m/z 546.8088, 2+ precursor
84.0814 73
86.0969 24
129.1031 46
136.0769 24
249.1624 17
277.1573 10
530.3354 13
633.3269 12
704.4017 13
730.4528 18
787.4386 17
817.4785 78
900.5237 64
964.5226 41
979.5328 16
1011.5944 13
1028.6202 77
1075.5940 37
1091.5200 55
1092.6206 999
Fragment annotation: 530.3354 y4, 730.4528 y6, 817.4785 y7, 964.5226 y8, 84.0814 K-NH3 immonium, 86.0969 L/I immonium
Ranked matches:
- KM(+15.99)SSLLERL [90%]
Precursor error: +2.0 ppm; Cleavages seen: 4 of 8; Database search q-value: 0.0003; Residues the ladder does not order: S4-L5, L6-L9

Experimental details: Species of origin: Homo sapiens. Recorded for this sample: run type: fraction series; strain: SK-N-MC expressing HLA-A*02:01; material: cells; health: Ewing sarcoma; treatment: untreated; extract: HLA class I peptides (bb7.2 immunoprecipitation); fraction: 7. The peptides under study were measured in the absence of a protease digestion step. Which instrument? Orbitrap Fusion.